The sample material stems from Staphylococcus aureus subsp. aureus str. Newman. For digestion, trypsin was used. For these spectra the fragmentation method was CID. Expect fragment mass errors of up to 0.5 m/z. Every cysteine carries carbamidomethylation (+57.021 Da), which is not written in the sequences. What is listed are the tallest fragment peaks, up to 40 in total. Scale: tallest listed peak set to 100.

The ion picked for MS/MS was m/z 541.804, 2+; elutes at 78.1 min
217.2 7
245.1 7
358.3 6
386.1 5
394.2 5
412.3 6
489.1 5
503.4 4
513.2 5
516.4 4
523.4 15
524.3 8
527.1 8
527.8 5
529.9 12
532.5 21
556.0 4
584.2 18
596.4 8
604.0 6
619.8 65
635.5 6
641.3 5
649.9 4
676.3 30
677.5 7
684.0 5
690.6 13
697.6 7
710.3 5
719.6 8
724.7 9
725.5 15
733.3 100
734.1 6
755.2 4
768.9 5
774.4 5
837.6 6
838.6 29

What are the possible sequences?
#1 LMLEAIEQK[Label:13C(6)15N(2)] | 98%

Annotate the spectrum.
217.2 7 a2
245.1 7 b2
358.3 6 b3
386.1 5 ?
394.2 5 y3-H2O
412.3 6 y3
489.1 5 ?
503.4 4 ?
513.2 5 ?
516.4 4 ?
523.4 15 ?
524.3 8 ?
527.1 8 ?
527.8 5 ?
529.9 12 ?
532.5 21 ?
556.0 4 ?
584.2 18 ?
596.4 8 y5
604.0 6 ?
619.8 65 ?
635.5 6 ?
641.3 5 ?
649.9 4 ?
676.3 30 ?
677.5 7 ?
684.0 5 ?
690.6 13 ?
697.6 7 ?
710.3 5 ?
719.6 8 ?
724.7 9 ?
725.5 15 y6
733.3 100 ?
734.1 6 ?
755.2 4 ?
768.9 5 ?
774.4 5 ?
837.6 6 ?
838.6 29 y7

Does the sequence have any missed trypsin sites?
Missed cleavages: none.

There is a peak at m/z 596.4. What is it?
At m/z 596.4: y5, corresponding to the last 5 residues (AIEQK), charge 1+.

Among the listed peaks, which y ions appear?
y3, y5, y6 and y7.

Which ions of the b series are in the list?
b2 and b3.